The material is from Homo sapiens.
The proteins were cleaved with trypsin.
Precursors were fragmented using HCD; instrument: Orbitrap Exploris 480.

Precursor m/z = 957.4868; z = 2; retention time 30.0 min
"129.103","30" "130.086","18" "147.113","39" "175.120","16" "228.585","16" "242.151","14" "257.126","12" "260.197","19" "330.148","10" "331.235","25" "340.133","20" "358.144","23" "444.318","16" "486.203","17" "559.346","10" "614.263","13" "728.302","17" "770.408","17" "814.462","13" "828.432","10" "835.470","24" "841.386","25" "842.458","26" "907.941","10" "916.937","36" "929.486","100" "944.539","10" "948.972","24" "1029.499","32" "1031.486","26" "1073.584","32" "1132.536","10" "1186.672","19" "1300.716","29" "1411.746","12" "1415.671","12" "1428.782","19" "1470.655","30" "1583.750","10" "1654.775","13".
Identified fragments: y1+ 147.113, y2+ 260.197, y3+ 331.235, y4+ 444.318, y5+ 559.346, y8+ 944.539, y9+ 1073.584, y10+ 1186.672, y11+ 1300.716, y12+ 1428.782, y14++ 835.470, b3+ 358.144, b4+ 486.203, b5+ 614.263, b6+ 728.302, b7+ 841.386, b12+ 1470.655, b13+ 1583.750, b14+ 1654.775, y1-H2O+ 129.103, y1-NH3+ 130.086, y12-NH3+ 1411.746, y13-NH3++ 770.408, b3-H2O+ 340.133, a3+ 330.148, precursor-NH3++ 948.972, internal IQ 242.151, internal QQ 257.126
Leading candidate: C(pyrocam)TIQQNLEQEKDIAIK (prob. 0.75); alternatively other (prob. 0.25)
Measured neutral mass: 1912.959 Da